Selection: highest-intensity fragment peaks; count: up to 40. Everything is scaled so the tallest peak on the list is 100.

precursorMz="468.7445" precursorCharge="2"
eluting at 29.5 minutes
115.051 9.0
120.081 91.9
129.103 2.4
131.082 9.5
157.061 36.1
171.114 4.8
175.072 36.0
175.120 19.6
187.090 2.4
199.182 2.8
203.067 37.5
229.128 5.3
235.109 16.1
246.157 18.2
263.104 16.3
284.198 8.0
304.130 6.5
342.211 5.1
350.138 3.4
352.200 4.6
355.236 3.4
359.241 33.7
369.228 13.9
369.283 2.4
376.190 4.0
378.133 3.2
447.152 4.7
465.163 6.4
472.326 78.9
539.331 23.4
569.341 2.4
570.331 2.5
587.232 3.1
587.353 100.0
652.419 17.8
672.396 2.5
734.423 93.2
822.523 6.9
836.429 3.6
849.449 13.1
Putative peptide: SDFDLLAR (confident)
Mods: none
Chemical formula: C41H65N11O14
Calculated monoisotopic mass: 935.4712 Da
Mass error: +3.4 ppm
Share of listed intensity explained: 78%
Bond coverage: 7 of 7
Observed mass: 935.474 Da
Order taken from the database: none
Fragment annotation:
m/z 120.081: F immonium
m/z 175.072: a2
m/z 175.120: y1
m/z 203.067: b2
m/z 229.128: y2-17
m/z 235.109: DF-28 internal
m/z 246.157: y2
m/z 263.104: DF internal
m/z 342.211: y3-17
m/z 350.138: b3
m/z 359.241: y3
m/z 376.190: FDL internal
m/z 378.133: DFD internal
m/z 447.152: b4-18
m/z 465.163: b4
m/z 472.326: y4
m/z 569.341: y5-18
m/z 570.331: y5-17
m/z 587.353: y5
m/z 734.423: y6
m/z 849.449: y7

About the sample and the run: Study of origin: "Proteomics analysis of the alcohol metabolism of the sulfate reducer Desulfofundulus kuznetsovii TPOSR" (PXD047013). Organism: Desulfofundulus sp. TPOSR. Experimental condition: strain: TPOSR (DSM 110707); genome: GCF_011393055.1; material: cells; treatment: lactate (20 mM) as electron donor; time: mid-exponential phase. enzyme=trypsin. Mass spectrometer: Orbitrap Exploris 480. Fragmentation method: HCD.